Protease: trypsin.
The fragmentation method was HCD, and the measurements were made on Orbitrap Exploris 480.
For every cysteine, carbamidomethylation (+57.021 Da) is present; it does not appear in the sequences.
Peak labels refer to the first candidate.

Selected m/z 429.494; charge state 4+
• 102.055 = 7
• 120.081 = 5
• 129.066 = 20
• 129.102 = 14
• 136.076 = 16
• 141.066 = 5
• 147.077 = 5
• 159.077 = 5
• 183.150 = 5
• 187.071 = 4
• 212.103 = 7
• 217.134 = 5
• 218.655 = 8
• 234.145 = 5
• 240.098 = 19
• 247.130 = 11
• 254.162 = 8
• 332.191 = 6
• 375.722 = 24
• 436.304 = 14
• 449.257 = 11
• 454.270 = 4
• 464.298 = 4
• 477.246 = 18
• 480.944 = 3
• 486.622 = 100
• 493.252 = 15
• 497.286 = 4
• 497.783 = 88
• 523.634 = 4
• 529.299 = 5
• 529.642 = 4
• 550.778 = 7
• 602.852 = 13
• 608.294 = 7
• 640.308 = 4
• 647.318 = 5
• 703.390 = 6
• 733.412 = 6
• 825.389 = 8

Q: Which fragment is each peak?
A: 497.286 is y4 | 375.722 is y6++ +PR | 449.257 is y7++ +F | 497.783 is y8++ +P | 332.191 is y8+++ | 602.852 is y10++ +PI | 454.270 is y11+++ +R | 486.622 is y12+++ +P | 254.162 is y2-H2O | 733.412 is y6-NH3 | 240.098 is b2-H2O | 493.252 is b4-H2O | 247.130 is b4-H2O++ | 703.390 is b6-H2O | 102.055 is a1 | 464.298 is internal PRPI | 120.081 is immonium F

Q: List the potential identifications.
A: EQPRPIPFPRPQPR - near certain, 99%

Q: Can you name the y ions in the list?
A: y4, y6, y7, y8, y10, y11 and y12.